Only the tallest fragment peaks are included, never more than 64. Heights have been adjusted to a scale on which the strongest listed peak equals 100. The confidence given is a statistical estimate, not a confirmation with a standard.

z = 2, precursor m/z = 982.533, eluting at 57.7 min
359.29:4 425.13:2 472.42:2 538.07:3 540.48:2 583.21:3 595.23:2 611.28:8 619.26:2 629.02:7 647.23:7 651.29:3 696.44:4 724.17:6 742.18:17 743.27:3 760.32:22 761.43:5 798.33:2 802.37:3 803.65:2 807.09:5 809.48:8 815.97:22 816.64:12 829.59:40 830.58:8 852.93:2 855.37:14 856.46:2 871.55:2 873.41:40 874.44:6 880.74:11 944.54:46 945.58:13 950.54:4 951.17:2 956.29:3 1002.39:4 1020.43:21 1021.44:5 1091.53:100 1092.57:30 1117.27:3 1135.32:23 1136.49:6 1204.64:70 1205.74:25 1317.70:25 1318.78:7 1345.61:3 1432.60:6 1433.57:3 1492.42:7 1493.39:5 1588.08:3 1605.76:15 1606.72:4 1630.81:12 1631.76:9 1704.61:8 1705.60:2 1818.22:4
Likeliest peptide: GM(ox)EPTDLLFDPLFIVIK (confidence 0.99)
Formula: C93H146N18O26S | Calculated monoisotopic mass: 1963.0376 Da | Matched intensity: 88% | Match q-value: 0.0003 | Neutral mass: 1963.051 Da
Fragment assignments:
359.29 → y3
472.42 → y4
629.02 → b6-H2O
647.23 → b6
742.18 → b7-H2O
743.27 → b7-H2O 13C
760.32 → b7
761.43 → b7 13C
815.97 → y14++
829.59 → y7
830.58 → y7 13C
855.37 → b8-H2O
856.46 → b8-H2O 13C
873.41 → b8
874.44 → b8 13C
880.74 → y15++
944.54 → y8
945.58 → y8 13C
1002.39 → b9-H2O
1020.43 → b9
1021.44 → b9 13C
1091.53 → y9
1092.57 → y9 13C
1117.27 → b10-H2O
1135.32 → b10
1136.49 → b10 13C
1204.64 → y10
1205.74 → y10 13C
1317.70 → y11
1318.78 → y11 13C
1345.61 → b12
1432.60 → y12
1433.57 → y12 13C
1492.42 → b13
1493.39 → b13 13C
1605.76 → b14
1606.72 → b14 13C
1630.81 → y14
1631.76 → y14 13C
1704.61 → b15
1705.60 → b15 13C

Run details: The study covers Acetobacterium wieringae and Anaerotignum neopropionicum DSM 3847. The study asks how a synthetic co-culture of the carboxydotrophic acetogen Acetobacterium wieringae strain JM and the propionigenic Anaerotignum neopropionicum converts carbon monoxide into propionate. Co-cultures grown on CO with acetate were sampled for proteomics at the acetogenic phase (day 4) and at later propionigenic phases (days 11 and 15); gel lanes were cut into slices and measured separately. Recorded for this sample: strain: Acetobacterium wieringae strain JM + Anaerotignum neopropionicum DSM 3847; material: cell pellet; treatment: carbon monoxide with 20 mM acetate; medium: basal medium with 1 mM formate, 0.1 g/L yeast extract, 20 mM acetate, CO/N2/CO2 (50:30:20) headspace; time: day 4; extract: SDS lysate, in-gel trypsin digest; fraction: gel slice 1. The proteins underwent trypsin digestion. Fragment spectra were generated by CID and measured on LTQ Orbitrap. Low-resolution MS/MS; allow 0.5 m/z on fragment masses.